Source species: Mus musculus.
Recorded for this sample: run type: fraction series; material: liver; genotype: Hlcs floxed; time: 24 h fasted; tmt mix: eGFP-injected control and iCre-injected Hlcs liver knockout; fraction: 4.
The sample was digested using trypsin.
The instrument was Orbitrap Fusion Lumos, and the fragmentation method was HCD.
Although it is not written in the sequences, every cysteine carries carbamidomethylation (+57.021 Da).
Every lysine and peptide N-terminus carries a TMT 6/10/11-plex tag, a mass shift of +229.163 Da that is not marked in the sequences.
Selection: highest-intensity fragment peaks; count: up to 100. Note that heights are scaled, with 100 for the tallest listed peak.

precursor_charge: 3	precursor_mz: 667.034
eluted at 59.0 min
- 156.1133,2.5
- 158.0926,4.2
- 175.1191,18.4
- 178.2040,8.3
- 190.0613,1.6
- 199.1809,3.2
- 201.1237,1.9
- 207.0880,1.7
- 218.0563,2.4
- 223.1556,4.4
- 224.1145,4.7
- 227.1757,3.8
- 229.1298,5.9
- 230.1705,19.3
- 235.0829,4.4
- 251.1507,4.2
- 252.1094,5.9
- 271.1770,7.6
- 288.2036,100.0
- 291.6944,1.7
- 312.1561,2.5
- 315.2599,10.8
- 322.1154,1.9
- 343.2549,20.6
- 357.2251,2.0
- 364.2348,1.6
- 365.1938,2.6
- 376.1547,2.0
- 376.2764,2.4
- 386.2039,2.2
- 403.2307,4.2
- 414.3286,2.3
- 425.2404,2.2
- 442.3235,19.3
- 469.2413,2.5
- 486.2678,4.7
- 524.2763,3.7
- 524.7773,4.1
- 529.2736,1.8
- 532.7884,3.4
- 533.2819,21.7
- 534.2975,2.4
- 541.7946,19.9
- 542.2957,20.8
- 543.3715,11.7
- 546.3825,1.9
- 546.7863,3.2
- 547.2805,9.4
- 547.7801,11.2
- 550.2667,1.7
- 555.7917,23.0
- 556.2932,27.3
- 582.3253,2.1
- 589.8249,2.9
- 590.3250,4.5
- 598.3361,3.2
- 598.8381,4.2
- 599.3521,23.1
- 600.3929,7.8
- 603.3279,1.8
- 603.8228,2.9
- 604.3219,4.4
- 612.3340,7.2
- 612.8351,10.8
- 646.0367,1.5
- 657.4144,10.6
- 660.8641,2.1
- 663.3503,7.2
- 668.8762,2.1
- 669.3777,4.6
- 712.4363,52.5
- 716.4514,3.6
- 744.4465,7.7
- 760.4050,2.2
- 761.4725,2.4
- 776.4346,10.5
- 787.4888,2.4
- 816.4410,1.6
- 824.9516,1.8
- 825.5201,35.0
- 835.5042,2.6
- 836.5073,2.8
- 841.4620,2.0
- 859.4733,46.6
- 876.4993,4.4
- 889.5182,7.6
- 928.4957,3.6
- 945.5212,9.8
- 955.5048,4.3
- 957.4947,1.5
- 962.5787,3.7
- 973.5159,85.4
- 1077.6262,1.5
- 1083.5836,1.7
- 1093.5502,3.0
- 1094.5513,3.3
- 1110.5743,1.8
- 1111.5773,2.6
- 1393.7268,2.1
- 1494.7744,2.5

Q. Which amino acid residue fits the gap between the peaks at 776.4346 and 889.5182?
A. Difference 113.0836, in line with leucine or isoleucine (L/I) (residue mass 113.0841).

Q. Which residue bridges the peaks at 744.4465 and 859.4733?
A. The difference is 115.0268, which corresponds to aspartate (D), residue mass 115.0269.

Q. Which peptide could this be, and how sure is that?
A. IVTGGSDNHLILM[Oxidation]DLR (very high)

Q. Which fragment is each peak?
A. {"y(1)-NH3": 158.0926, "y(1)": 175.1191, "internal-LI-CO": 199.1809, "internal-VT": 201.1237, "internal-HL-CO": 223.1556, "internal-NH-CO": 224.1145, "internal-LI": 227.1757, "cleaved tag": 230.1705, "internal-HL": 251.1507, "internal-NH": 252.1094, "y(2)-NH3": 271.1770, "y(2)": 288.2036, "a(1)": 315.2599, "b(1)": 343.2549, "internal-HLI": 364.2348, "internal-NHL": 365.1938, "internal-LM[Oxidation]D": 376.1547, "y(3)-NH3": 386.2039, "y(3)": 403.2307, "a(2)": 414.3286, "b(2)": 442.3235, "y(4)-CH4SO": 486.2678, "b(3)": 543.3715, "b(9)-H2O++": 546.7863, "b(9)-NH3++": 547.2805, "b(9)-NH3++ iso1": 547.7801, "y(4)": 550.2667, "b(9)++": 555.7917, "b(9)++ iso1": 556.2932, "y(5)-CH4SO": 599.3521, "b(4)": 600.3929, "b(10)-H2O++": 603.3279, "b(10)-NH3++": 603.8228, "b(10)++": 612.3340, "b(10)++ iso1": 612.8351, "b(5)": 657.4144, "y(5)": 663.3503, "b(11)++": 668.8762, "y(6)-CH4SO": 712.4363, "a(6)": 716.4514, "b(6)": 744.4465, "y(6)": 776.4346, "y(7)-CH4SO": 825.5201, "b(7)-H2O": 841.4620, "b(7)": 859.4733, "y(7)": 889.5182, "a(8)": 945.5212, "b(8)-H2O": 955.5048, "y(8)-CH4SO": 962.5787, "b(8)": 973.5159, "b(9)-NH3": 1093.5502, "b(9)-NH3 iso1": 1094.5513, "b(9)": 1110.5743}

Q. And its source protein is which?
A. Serine hydroxymethyltransferase, cytosolic (Shmt1, P50431), residues 343 to 358.

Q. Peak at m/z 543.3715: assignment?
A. m/z 543.3715 corresponds to b(3), i.e. the first 3 residues (IVT), charge 1+.

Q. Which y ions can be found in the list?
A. y1, y2, y3, y4, y5, y6 and y7.